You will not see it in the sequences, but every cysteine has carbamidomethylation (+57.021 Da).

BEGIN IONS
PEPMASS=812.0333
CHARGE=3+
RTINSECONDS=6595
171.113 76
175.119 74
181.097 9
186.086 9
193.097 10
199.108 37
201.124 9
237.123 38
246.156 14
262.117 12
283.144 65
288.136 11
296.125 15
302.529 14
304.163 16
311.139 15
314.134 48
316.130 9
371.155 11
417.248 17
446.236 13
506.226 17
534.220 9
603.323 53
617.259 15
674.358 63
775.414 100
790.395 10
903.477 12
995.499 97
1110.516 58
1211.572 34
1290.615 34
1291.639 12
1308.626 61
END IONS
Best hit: YFNDTWEGLPTDGYTAWIER (80%); or YFNDTWEGLPTDGYTAWLER (10%)
Measured neutral mass: 2433.078 Da
Assigned peaks (best match): [(175.119, "y1"), (304.163, "y2"), (417.248, "y3"), (603.323, "y4"), (674.358, "y5"), (775.414, "y6"), (995.499, "y8"), (1110.516, "y9"), (1211.572, "y10"), (1308.626, "y11"), (311.139, "b2"), (1290.615, "y11-H2O"), (283.144, "a2"), (171.113, "GL internal"), (181.097, "PT-H2O internal"), (199.108, "PT internal"), (262.117, "FN internal"), (288.136, "TW internal"), (296.125, "PTD-H2O internal"), (314.134, "PTD internal"), (316.130, "WE internal"), (371.155, "PTDG internal"), (534.220, "PTDGY internal")]

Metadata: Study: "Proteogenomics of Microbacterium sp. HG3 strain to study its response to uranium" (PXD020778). Organism(s): Microbacterium sp. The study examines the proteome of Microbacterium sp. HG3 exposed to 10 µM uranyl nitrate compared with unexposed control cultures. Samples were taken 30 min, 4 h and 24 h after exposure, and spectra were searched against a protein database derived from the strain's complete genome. The sample: strain: HG3. Enzyme: trypsin. The experiment used Q Exactive HF as its mass spectrometer.